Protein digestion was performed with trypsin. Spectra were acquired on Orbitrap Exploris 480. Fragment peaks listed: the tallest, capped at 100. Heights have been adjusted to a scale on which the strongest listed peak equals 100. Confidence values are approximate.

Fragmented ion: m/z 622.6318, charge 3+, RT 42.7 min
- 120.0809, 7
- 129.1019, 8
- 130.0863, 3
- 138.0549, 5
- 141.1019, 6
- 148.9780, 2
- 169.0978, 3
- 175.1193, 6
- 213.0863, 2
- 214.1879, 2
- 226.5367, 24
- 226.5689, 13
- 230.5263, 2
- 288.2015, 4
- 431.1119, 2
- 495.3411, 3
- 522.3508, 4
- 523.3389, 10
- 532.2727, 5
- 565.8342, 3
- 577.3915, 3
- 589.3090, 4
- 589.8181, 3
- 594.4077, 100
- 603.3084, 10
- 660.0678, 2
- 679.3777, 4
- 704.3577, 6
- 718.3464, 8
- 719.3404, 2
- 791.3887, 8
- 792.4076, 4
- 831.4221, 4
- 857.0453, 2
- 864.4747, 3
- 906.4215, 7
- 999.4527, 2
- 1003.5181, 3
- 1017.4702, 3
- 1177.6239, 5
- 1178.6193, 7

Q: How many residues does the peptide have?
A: 16 amino acid residues.

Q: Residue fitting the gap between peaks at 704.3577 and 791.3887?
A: For a gap of 87.0310, the match is serine (S), with residue mass 87.0320.

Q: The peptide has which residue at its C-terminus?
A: Arginine, R.

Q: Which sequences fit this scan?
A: AM[Oxidation]EKLEIEDSTADELR [99%]

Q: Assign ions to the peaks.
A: y5 = 603.31, y7 = 791.39, b6 = 718.35, y8 = 906.42, y1 = 175.12, y6 = 704.36, y4 = 532.27, b7 = 831.42, b5 = 589.31, y2 = 288.20

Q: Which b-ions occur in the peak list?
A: b5, b6 and b7.

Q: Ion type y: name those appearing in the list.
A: y1, y2, y4, y5, y6, y7 and y8.